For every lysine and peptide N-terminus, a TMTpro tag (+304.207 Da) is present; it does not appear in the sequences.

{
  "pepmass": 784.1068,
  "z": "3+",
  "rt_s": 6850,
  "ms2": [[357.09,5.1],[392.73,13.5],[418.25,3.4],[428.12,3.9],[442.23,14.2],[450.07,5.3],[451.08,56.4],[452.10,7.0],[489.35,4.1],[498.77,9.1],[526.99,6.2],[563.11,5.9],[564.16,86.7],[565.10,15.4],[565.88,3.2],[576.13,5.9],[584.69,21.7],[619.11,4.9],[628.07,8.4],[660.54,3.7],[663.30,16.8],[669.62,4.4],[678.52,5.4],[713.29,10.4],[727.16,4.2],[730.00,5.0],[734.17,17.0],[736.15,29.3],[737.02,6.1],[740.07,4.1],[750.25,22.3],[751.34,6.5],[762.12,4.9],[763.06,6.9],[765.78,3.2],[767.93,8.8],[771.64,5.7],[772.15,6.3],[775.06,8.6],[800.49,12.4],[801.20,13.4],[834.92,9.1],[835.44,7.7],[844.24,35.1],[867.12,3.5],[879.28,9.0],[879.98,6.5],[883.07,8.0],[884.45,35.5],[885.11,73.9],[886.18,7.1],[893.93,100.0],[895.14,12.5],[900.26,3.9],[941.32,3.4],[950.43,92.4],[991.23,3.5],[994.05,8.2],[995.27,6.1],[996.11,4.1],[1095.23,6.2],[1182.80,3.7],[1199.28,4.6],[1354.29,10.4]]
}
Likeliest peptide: IASHAVIGDSTDESVLK (confidence 99%)
Backbone bonds with an ion: 12 of 16
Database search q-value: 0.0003
Precursor neutral mass: 2349.299 Da
Residues whose order the peaks leave open: I1-S3, G8-D9, T11-D12
Assigned peaks: b4^2 at 357.09, b5^2 at 392.73, b6^2 at 442.23, y1 at 451.08, y1 13C at 452.10, b7^2 at 498.77, y2 at 564.16, y2 13C at 565.10, b3 at 576.13, b9^2 at 584.69, b10-18^2 at 619.11, b10^2 at 628.07, y3 at 663.30, b4 at 713.29, b12-18^2 at 727.16, y11^2 at 734.17, b12^2 at 736.15, y4 at 750.25, y4 13C at 751.34, b13^2 at 801.20, b14^2 at 844.24, y5 at 879.28, b15^2 at 893.93, b16-18^2 at 941.32, b16^2 at 950.43

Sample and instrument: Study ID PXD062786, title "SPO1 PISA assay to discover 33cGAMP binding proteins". The sample under study is from Bacillus phage SPO1. The protease here was trypsin. Fragment spectra were generated by CID and measured on Orbitrap Eclipse. Fragment masses are of low resolution, good to about 0.5 m/z.